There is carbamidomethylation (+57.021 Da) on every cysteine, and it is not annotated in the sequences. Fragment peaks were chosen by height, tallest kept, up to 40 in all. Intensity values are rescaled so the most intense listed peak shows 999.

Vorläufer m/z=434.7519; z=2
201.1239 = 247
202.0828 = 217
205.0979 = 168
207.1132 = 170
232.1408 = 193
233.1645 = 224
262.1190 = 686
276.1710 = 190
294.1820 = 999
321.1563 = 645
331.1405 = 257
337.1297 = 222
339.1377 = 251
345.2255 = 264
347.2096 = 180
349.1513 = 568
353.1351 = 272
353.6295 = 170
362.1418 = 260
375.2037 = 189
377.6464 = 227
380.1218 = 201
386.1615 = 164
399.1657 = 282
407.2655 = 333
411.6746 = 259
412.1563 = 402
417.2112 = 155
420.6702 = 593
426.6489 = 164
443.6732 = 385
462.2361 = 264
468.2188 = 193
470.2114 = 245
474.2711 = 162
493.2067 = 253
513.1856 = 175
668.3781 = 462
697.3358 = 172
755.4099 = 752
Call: LSGGFLFK
Posterior probability: 99%
Modifications: none | Molecular formula: C43H65N9O10 | Theoretical neutral mass: 867.4854 Da | Precursor mass error: +4.4 ppm | Intensity explained: 40% | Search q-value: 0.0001 | Measured neutral mass: 867.489 Da
Fragment matches:
201.1239: b2
202.0828: int(SGG)
262.1190: int(GGF)
276.1710: y2-H2O
294.1820: y2
349.1513: int(SGGF)
375.2037: int(GGFL)
407.2655: y3
462.2361: b5
668.3781: y6
755.4099: y7

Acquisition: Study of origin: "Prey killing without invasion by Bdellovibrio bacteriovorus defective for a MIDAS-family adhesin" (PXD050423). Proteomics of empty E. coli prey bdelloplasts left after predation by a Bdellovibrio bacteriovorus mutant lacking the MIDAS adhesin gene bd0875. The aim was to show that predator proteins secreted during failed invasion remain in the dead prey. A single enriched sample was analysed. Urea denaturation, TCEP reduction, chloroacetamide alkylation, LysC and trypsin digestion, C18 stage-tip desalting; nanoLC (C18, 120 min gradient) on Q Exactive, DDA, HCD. Protein digestion was performed with trypsin. Note that the data were acquired on Q Exactive with HCD fragmentation.